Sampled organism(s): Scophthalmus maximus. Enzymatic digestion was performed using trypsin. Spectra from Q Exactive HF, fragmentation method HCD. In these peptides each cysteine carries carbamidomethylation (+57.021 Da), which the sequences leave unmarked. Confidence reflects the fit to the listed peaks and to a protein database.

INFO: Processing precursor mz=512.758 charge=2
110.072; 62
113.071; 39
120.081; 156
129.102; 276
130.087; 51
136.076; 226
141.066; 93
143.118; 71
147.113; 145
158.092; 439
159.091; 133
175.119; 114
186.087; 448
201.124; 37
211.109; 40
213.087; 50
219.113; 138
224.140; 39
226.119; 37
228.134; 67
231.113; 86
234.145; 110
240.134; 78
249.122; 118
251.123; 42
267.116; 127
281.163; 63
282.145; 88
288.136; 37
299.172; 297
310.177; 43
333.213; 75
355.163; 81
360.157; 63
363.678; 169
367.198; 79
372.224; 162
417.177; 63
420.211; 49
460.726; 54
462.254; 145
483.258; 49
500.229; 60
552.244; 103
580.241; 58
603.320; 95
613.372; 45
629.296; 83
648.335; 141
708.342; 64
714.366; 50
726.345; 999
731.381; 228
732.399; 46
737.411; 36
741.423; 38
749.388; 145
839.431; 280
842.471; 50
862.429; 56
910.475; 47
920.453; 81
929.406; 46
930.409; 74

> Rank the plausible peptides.
NALPDFGYK
Confidence: 99%
Close rivals: -

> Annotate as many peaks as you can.
ion	m/z
Imm-F	120.081
y1-H2O	129.102
y1-NH3	130.087
Imm-Y	136.076
y1	147.113
a2	158.092
b2	186.087
internal PD	213.087
y4-NH3++	249.122
b3-H2O	281.163
b3-NH3	282.145
b3	299.172
y2	310.177
y6-NH3++	355.163
internal PDF	360.157
y6++	363.678
y3	367.198
internal PDFG	417.177
internal PDFGY	580.241
y5	629.296
y6-H2O	708.342
y6	726.345
y7	839.431
y8	910.475

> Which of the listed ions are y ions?
y1, y2, y3, y5, y6, y7 and y8.

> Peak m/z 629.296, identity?
Identity of m/z 629.296: y5 - the last 5 residues (DFGYK), charge 1+.

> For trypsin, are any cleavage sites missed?
None were missed.

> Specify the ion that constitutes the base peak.
The peak at m/z 726.345 belongs to y6, i.e. the last 6 residues (PDFGYK), charge 1+.